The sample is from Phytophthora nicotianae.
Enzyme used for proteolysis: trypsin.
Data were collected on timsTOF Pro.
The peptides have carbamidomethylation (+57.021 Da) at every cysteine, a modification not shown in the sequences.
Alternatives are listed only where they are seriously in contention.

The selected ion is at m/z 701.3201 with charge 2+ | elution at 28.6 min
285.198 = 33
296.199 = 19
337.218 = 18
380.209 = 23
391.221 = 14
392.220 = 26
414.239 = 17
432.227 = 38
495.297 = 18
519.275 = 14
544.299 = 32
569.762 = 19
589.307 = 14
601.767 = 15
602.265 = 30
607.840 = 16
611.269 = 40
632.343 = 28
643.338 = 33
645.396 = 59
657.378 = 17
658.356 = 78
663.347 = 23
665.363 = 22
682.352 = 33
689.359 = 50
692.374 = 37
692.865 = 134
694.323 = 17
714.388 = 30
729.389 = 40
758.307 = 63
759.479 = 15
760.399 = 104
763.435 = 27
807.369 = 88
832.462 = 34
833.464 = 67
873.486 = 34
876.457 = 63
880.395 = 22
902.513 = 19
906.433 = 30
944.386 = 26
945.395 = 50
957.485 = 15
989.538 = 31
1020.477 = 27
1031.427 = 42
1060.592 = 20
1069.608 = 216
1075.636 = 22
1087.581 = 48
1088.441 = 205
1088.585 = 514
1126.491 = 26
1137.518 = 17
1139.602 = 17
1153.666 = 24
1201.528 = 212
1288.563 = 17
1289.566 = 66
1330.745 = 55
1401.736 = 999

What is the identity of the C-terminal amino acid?
Lysine, written K.

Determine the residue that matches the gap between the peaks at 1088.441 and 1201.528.
Gap 113.087: leucine or isoleucine (L/I), residue mass 113.084.

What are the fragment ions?
611.269,y5
758.307,y6
944.386,y7
1031.427,y8
1088.441,y9
1201.528,y10
1288.563,y11
1126.491,b10
296.199,b3-H2O

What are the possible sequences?
LSLGSWM[Oxidation]GYDEK
Confidence: near certain
Not ruled out: nothing close

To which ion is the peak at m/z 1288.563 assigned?
Identity of m/z 1288.563: y11 - the last 11 residues (SLGSWMGYDEK), charge 1+.

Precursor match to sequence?
Theoretical m/z 701.3214; mass error -1.8 ppm.

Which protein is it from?
NADP-dependent oxidoreductase domain-containing protein (L916_03164, W2JKS6), residues 59 to 70; it is shared, with other genes numbering 3.

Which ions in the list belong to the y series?
y5, y6, y7, y8, y9, y10 and y11.